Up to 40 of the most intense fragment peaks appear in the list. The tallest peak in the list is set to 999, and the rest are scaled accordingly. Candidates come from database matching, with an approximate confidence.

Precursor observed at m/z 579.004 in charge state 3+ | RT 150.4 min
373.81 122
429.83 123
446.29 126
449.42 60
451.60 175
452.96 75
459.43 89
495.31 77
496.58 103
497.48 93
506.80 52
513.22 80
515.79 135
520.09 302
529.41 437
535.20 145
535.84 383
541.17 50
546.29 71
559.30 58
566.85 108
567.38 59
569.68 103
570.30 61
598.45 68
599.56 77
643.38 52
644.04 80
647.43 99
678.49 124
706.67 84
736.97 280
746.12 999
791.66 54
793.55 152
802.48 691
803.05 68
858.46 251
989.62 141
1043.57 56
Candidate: (+304.21)-QVDVPTLTGAFGIL [probable]
PTMs: a TMTpro tag on the N-terminus
Share of listed intensity explained: 58%
Bond coverage: 8 of 13
From protein: ATP synthase F(1) complex subunit delta, mitochondrial (Atp5f1d, Q9D3D9)
Taxon: Mus musculus
Explained peaks: b12++ at 746.12; b13++ at 802.48; b7++ at 529.41; y5+ at 520.09; b12-H2O++ at 736.97; b13-H2O++ at 793.55; y10+ at 989.62; y7+ at 678.49; b4++ at 373.81; b3+ at 647.43; b10++ at 644.04; b9-H2O++ at 599.56; y4+ at 449.42; y6-H2O+ at 559.30; y8+ at 791.66

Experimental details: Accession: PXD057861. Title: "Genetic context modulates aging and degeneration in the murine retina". The sample comes from Mus musculus. Protease for the digest: trypsin. The instrument was Orbitrap Eclipse, and the fragmentation method was CID. MS2 resolution: low (0.5 m/z tolerance).